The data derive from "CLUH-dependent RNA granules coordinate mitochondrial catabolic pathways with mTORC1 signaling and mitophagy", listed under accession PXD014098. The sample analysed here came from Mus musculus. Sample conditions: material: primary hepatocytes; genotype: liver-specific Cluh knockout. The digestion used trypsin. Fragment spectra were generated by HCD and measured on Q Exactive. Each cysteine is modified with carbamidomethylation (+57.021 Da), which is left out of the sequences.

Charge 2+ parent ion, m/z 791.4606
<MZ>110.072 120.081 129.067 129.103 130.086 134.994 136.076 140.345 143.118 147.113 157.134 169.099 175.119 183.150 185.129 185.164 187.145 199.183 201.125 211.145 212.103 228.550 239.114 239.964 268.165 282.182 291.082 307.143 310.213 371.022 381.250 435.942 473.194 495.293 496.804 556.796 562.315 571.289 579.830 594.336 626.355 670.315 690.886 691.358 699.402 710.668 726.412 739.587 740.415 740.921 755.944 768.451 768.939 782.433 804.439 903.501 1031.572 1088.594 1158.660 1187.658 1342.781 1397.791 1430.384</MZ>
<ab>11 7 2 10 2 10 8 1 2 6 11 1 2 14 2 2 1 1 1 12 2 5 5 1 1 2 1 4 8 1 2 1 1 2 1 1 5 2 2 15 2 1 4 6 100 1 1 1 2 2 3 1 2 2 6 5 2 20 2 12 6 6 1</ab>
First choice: AIPIVGQVLERVCK
Chance of being right: 99%
Modified residues: only the fixed ones; Formula: C70H124N20O19S; Mass error: -0.4 ppm; Share of listed intensity explained: 71%; Backbone bonds with an ion: 12 of 13; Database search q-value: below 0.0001; Protein's organism: Mus musculus; Neutral mass: 1580.907 Da; Residues the ladder does not order: R11-V12
Annotation: y1-18 at 129.103 | y1-17 at 130.086 | y1 at 147.113 | a2 at 157.134 | int IP-28 at 183.150 | b2 at 185.129 | int IP at 211.145 | b3 at 282.182 | y2 at 307.143 | int PIV at 310.213 | int PIVGQ at 495.293 | y4 at 562.315 | y10(2+) at 594.336 | y12-17(2+) at 690.886 | y5 at 691.358 | y12(2+) at 699.402 | y13(2+) at 755.944 | y6 at 804.439 | y7 at 903.501 | y8 at 1031.572 | y9 at 1088.594 | y10 at 1187.658 | y12 at 1397.791